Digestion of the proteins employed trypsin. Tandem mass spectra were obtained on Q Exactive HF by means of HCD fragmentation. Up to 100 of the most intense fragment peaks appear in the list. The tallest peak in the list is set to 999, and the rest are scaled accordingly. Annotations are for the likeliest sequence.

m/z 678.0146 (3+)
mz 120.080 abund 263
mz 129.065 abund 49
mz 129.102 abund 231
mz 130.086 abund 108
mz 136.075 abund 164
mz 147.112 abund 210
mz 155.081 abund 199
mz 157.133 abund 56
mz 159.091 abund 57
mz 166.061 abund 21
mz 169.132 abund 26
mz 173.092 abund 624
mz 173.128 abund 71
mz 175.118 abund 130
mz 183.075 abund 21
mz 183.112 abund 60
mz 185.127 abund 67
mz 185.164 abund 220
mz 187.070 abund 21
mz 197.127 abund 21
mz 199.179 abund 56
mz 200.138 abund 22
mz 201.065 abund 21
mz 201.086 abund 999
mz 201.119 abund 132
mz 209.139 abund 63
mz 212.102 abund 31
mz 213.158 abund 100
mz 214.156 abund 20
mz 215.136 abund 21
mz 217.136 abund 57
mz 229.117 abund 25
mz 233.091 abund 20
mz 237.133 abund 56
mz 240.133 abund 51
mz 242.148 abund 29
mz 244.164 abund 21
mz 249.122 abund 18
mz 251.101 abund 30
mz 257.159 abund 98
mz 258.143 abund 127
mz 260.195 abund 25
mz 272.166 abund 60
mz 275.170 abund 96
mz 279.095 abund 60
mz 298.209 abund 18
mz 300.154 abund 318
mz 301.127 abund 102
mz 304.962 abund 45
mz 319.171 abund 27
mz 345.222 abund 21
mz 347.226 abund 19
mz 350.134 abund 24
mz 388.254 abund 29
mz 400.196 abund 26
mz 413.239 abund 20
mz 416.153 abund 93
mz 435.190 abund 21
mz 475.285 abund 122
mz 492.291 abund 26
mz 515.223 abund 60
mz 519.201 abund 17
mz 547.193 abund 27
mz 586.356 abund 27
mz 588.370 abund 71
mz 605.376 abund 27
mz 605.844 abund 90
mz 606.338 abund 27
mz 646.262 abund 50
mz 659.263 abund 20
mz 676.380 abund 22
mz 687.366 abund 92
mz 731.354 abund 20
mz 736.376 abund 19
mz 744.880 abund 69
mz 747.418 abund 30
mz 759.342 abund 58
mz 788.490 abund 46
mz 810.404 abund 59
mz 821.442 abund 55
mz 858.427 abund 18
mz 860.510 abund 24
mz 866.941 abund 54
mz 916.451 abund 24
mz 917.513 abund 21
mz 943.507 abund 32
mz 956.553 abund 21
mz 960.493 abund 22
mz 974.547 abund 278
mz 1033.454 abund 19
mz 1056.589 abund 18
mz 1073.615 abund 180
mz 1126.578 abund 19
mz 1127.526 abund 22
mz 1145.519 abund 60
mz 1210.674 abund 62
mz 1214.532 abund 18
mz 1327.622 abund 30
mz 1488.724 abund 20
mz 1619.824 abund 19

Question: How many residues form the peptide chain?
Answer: 18 residues long.

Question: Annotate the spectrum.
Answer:
mz,ion
129.102,y1-H2O
130.086,y1-NH3
136.075,immonium Y
147.112,y1
173.092,a2
183.075,b2-H2O
185.164,int(VI-CO)
187.070,int(GE)
201.086,b2
209.139,int(HV-CO)
213.158,int(VI)
214.156,int(LQ-CO)
229.117,int(EV)
237.133,int(HV)
242.148,int(LQ)
251.101,int(N[+0.9840]Y-CO)
257.159,y2-H2O
258.143,y2-NH3
275.170,y2
279.095,int(N[+0.9840]Y)
300.154,b3
301.127,int(YH)
388.254,y3
400.196,int(YHV)
413.239,b4
416.153,int(N[+0.9840]YH)
475.285,y4
515.223,int(N[+0.9840]YHV)
547.193,int(MN[+0.9840]YH)
588.370,y5
605.844,y11++
687.366,y12++
736.376,y13-NH3++
744.880,y13++
788.490,y7
810.404,y14++
858.427,y15-NH3++
866.941,y15++
974.547,y9
1056.589,y10-NH3
1073.615,y10
1210.674,y11

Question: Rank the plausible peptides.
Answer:
1. AEVIMN[+0.9840]YHVGETVLSLQK [0.98]

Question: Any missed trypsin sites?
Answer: No missed cleavages.

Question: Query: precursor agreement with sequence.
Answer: Referenced to the computed m/z of 678.0188, the error is -6.2 ppm.

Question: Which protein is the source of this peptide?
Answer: Splicing factor 3B subunit 3 (Sf3b3, Q921M3), residues 1089 to 1106.

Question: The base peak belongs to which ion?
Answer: That's b2 at m/z 201.086, in other words the first 2 residues (AE), charge 1+.